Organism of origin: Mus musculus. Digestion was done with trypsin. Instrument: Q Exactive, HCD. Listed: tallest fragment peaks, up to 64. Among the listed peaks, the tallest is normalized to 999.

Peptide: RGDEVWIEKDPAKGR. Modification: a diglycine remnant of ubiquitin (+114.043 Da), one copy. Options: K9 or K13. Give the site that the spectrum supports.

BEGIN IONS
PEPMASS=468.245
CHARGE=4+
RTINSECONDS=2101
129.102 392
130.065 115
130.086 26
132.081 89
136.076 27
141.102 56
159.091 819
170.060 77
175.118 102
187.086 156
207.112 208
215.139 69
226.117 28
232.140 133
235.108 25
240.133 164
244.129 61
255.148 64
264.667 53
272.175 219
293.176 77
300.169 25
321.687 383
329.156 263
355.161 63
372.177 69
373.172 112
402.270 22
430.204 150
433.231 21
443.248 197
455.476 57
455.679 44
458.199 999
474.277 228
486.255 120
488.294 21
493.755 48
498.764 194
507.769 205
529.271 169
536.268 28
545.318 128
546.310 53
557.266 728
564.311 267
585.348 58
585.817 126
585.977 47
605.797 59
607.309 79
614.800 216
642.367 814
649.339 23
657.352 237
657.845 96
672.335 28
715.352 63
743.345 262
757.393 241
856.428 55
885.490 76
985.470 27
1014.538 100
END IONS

The site of modification is K13; the peptide is RGDEVWIEKDPAK[+114.0429]GR. A modification at K13 accounts for y5 2+ at 321.687, y5 at 642.367 and y6 at 757.393, whereas one at K9 does not.

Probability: 99%
Peak assignments: y1 at 175.118 | y2 at 232.140 | y3 at 474.277 | y4 at 545.318 | y5 at 642.367 | y5 2+ at 321.687 | y6 at 757.393 | y7 at 885.490 | y7 2+ at 443.248 | y8 at 1014.538 | y8 2+ at 507.769 | y9 2+ at 564.311 | y10 2+ at 657.352 | b3 at 329.156 | b4 at 458.199 | b5 at 557.266 | b6 at 743.345 | b6 2+ at 372.177 | b7 at 856.428 | b8 at 985.470 | b10 2+ at 614.800 | y8-H2O 2+ at 498.764 | b10-H2O 2+ at 605.797 | a4 at 430.204 | a5 at 529.271 | a6 at 715.352 | int(KD) at 244.129 | int(WI-CO) at 272.175 | int(WI) at 300.169 | int(EKD-H2O) at 355.161 | int(EKD) at 373.172 | int(IEKD) at 486.255 | imm W at 159.091